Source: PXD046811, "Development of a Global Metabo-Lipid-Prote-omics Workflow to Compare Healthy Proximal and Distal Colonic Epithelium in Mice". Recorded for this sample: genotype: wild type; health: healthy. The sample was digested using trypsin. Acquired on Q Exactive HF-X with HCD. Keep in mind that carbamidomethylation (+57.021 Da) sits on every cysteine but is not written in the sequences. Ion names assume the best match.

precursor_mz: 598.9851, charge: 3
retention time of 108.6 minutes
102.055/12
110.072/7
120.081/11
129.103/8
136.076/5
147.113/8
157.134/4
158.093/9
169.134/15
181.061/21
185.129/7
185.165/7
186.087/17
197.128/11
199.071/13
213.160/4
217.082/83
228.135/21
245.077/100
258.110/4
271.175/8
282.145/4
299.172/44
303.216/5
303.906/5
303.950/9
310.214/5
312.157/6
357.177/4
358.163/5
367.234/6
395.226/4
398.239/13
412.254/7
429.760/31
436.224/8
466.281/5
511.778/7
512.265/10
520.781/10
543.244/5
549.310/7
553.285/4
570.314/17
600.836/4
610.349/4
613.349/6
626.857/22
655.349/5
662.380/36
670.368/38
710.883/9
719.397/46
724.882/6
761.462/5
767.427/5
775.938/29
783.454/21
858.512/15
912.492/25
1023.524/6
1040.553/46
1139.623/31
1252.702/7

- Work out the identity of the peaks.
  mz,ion
102.055,imm. E
120.081,imm. F
129.103,y1-H2O
136.076,imm. Y
147.113,y1
157.134,int(AL-CO)
158.093,int(NA-CO)
185.129,int(AL)
185.165,int(LV-CO)
186.087,int(NA)
213.160,int(LV)
217.082,a2
228.135,int(IN)
245.077,b2
258.110,int(QE)
299.172,int(INA)
303.216,y2
357.177,int(EIN)
358.163,b3
398.239,int(NALV)
412.254,int(INAL)
466.281,y3
511.778,y8-H2O++
512.265,y8-NH3++
520.781,y8++
543.244,b5
570.314,y9++
613.349,y4
626.857,y10++
662.380,y11++
670.368,y5
710.883,y12-NH3++
719.397,y12++
767.427,y13-NH3++
775.938,y13++
783.454,y6
912.492,y7
1023.524,y8-NH3
1040.553,y8
1139.623,y9
1252.702,y10

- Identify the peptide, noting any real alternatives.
  #1 DEINALVQELGFYRK	99%

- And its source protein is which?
  Selenoprotein M (Selenom, Q8VHC3), residues 103 to 117.

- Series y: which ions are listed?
  y1, y2, y3, y4, y5, y6, y7, y8, y9, y10, y11, y12 and y13.

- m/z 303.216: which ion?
  m/z 303.216 is due to y2, that is, the last 2 residues (RK), charge 1+.